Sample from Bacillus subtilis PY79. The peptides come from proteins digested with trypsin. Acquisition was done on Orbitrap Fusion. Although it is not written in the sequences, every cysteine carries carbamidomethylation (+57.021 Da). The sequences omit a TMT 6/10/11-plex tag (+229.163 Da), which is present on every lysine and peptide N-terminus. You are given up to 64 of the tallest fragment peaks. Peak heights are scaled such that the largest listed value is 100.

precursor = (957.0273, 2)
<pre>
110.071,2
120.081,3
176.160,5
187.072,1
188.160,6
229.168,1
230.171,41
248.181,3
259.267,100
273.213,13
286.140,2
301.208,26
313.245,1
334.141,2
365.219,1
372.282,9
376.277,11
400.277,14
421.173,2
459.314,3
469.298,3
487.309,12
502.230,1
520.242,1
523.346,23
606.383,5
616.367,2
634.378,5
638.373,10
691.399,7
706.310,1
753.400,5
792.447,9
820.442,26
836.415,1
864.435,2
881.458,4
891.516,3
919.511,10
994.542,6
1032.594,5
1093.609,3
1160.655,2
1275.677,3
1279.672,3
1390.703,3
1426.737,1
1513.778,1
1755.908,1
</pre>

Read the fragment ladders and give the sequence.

A precursor at m/z 957.0273 with charge 2+ means a neutral mass of 1912.040 Da.

Beginning at water plus a proton (19.018), read the y ions from the C-terminus:
y1 376.277: +357.259 = K(+229.16)
y2 523.346: +147.069 = F
y3 638.373: +115.027 = D
y4 753.400: +115.027 = D
y5 881.458: +128.058 = Q
y6 994.542: +113.084 = L/I
y7 1093.609: +99.067 = V
y? 1279.672: +186.063 = perhaps W, or A + D, or E + G (order unknown)
y? 1426.737: +147.065 = F
y? 1513.778: +87.041 = S
Final y -> MH+: 399.27 = perhaps A + V, or G + L/I, after taking off the terminal +229.16 (order unknown)

b series, reading in from the N-terminus, initial value a proton (1.007):
b1 301.208: +300.201 = A with the terminal +229.16
b2 400.277: +99.069 = V
b3 487.309: +87.032 = S
b4 634.378: +147.069 = F
b5 691.399: +57.021 = G
b6 820.442: +129.043 = E
b7 919.511: +99.069 = V
b8 1032.594: +113.083 = L/I
b9 1160.655: +128.061 = Q
b10 1275.677: +115.022 = D
b11 1390.703: +115.026 = D
Gap from the last b ion to MH+ - H2O: 504.33 = perhaps F + K(+229.16) (order unknown)

For the matched peptide, AVSFGEVLQDDFK, the calculated mass is 1912.035 Da. The steps do not tell L from I, so the letters chosen there are not shown by the ladders.

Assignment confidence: 99%
Fragment matches: {"120.081": "immonium F", "187.072": "int. GE", "230.171": "whole tag", "273.213": "a1", "286.140": "int. GEV", "301.208": "b1", "334.141": "int. FGE", "372.282": "a2", "376.277": "y1", "400.277": "b2", "421.173": "int. SFGE", "459.314": "a3", "469.298": "b3-H2O", "487.309": "b3", "523.346": "y2", "606.383": "a4", "616.367": "b4-H2O", "634.378": "b4", "638.373": "y3", "691.399": "b5", "753.400": "y4", "792.447": "a6", "820.442": "b6", "864.435": "y5-NH3", "881.458": "y5", "891.516": "a7", "919.511": "b7", "994.542": "y6", "1032.594": "b8", "1093.609": "y7", "1160.655": "b9", "1275.677": "b10", "1279.672": "y9", "1390.703": "b11", "1426.737": "y10", "1513.778": "y11"}